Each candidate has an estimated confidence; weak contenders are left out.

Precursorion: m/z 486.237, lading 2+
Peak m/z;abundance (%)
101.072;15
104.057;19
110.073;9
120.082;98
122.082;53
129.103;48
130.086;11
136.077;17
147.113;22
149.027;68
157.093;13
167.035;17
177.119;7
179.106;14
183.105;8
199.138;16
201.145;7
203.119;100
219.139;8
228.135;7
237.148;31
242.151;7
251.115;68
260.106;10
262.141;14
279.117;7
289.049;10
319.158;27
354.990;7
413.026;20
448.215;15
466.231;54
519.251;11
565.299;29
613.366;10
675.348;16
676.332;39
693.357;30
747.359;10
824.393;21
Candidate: FMQVFGDK
Est. probability: 0.99
Mods: none | Chemical formula: C45H66N10O12S | Monoisotopic mass: 970.4582 Da | Share of listed intensity explained: 45% | Bonds covered: 7 of 7
Explained peaks: imm. Q = 101.072; imm. F = 120.082; y1-H2O = 129.103; y1-NH3 = 130.086; y1 = 147.113; y2 = 262.141; b2 = 279.117; y3 = 319.158; y4-H2O = 448.215; y4 = 466.231; y5 = 565.299; y6-H2O = 675.348; y6-NH3 = 676.332; y6 = 693.357; y7 = 824.393

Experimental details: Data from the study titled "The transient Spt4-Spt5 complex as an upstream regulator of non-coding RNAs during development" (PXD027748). Derived from Paramecium tetraurelia. The study examines the role of the Spt4-Spt5 elongation complex in germline non-coding transcription during meiosis in Paramecium tetraurelia. Cells expressing 3xFLAG-tagged Spt4mB or Spt5m, and control cells, were harvested at the start of the sexual cycle, and anti-FLAG pull-downs were analysed by mass spectrometry to identify interacting proteins. Conditions of this sample: material: whole-cell extract; time: beginning of sexual cycle (meiosis); medium: WGP medium, then starved; extract: anti-FLAG immunoprecipitate. Digest: trypsin. Data were collected on Q Exactive.